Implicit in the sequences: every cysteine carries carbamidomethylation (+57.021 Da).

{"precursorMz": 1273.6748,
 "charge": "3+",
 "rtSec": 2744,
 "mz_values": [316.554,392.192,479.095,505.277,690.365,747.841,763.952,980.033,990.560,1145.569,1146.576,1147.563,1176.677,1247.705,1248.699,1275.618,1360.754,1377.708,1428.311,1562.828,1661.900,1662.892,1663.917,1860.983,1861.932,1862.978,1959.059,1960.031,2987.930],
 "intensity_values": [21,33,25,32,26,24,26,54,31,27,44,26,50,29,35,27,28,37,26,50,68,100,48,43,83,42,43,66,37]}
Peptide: EVVQQISLHDIDLANANPTVGEDLASVLNSYLRPK [60%]
Neutral mass: 3818.003 Da
Assignments:
  990.56 y8
  1176.68 y10
  1247.71 y11
  1661.90 y15
  1959.06 y18
  980.03 y18++
  1377.71 b12
  1248.70 y11 13C
  1662.89 y15 13C

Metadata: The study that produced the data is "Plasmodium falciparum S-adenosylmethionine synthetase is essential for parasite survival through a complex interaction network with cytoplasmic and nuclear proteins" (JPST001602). The sample: organism: Plasmodium falciparum; strain: NF54; extract: streptavidin pull-down of biotinylated proteins; method: nanoLC-MS/MS Orbitrap Exploris 480 DDA positive mode. Peptides were generated by digestion with trypsin. These are HCD spectra.